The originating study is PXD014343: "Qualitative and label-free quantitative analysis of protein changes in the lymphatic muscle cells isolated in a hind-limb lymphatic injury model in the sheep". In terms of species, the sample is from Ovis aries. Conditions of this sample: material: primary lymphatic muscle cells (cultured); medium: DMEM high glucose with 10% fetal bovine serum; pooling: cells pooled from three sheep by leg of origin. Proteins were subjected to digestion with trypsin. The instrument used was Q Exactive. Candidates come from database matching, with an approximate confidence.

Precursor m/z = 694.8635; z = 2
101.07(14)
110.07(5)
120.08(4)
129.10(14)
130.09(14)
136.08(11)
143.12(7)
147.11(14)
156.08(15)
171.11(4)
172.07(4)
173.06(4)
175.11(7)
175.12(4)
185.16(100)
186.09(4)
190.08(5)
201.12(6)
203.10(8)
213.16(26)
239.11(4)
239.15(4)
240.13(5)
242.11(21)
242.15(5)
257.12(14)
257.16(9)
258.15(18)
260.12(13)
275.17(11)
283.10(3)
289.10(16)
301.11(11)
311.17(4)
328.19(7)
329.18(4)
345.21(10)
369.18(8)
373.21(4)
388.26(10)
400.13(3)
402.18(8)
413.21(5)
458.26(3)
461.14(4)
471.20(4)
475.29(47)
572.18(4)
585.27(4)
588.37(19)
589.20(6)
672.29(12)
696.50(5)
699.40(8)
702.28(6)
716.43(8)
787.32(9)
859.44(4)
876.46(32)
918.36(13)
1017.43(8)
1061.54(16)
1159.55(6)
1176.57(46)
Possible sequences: {"LVDGQC(cam)QISLQK": "very high, 99%"}
Modified residues: carbamidomethylation on C6; Elemental formula: C58H101N17O20S; Monoisotopic mass: 1387.7129 Da; Mass error: -0.4 ppm; Observed mass: 1387.712 Da; Order not shown by the fragments: L1-V2, G4-Q5
Labelled peaks:
101.07	imm(Q)
129.10	y1-H2O
130.09	y1-NH3
147.11	y1
173.06	int. DG
185.16	a2
186.09	int. GQ
201.12	int. IS
213.16	b2
242.15	int. QI
257.16	y2-H2O
258.15	y2-NH3
275.17	y2
289.10	int. QC(cam)
301.11	int. DGQ
311.17	int. QIS-H2O
328.19	b3
329.18	int. QIS
388.26	y3
402.18	int. C(cam)QI
458.26	y4-NH3
461.14	int. DGQC(cam)
475.29	y4
588.37	y5
699.40	y6-NH3
716.43	y6
859.44	y7-NH3
876.46	y7
1061.54	y9
1159.55	y10-NH3
1176.57	y10